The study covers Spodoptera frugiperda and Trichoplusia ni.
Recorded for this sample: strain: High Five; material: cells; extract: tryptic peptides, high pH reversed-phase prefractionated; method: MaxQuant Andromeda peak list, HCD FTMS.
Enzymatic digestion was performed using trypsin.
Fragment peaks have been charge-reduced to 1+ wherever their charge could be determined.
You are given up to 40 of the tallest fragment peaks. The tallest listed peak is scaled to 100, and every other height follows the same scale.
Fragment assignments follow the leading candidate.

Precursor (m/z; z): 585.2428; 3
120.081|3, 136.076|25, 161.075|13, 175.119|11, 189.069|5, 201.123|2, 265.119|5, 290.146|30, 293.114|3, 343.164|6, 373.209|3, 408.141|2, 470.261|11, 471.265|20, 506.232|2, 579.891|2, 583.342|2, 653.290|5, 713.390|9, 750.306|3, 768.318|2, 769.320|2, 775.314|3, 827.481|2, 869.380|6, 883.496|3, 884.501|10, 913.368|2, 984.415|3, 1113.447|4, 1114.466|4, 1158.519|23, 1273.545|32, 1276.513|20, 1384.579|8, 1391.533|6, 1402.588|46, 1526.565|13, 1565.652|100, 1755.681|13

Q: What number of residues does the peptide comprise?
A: The peptide has 14 residues.

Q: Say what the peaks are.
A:
120.081  F immonium
136.076  Y immonium
161.075  a(2)
175.119  y(1)
189.069  b(2)
265.119  internal YE-CO
290.146  y(2)
293.114  internal YE
408.141  internal YED
506.232  y(8)(2+)
653.290  y(5)
750.306  y(6)-H2O
768.318  y(6)
1158.519  y(9)
1273.545  y(10)
1384.579  y(11)-H2O
1402.588  y(11)
1565.652  y(12)

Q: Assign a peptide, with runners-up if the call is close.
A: GMYEDFSRDTFDDR (confidence 0.99)

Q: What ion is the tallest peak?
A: The m/z 1565.652 peak is y(12), meaning the last 12 residues (YEDFSRDTFDDR), charge 1+.

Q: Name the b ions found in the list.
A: b2.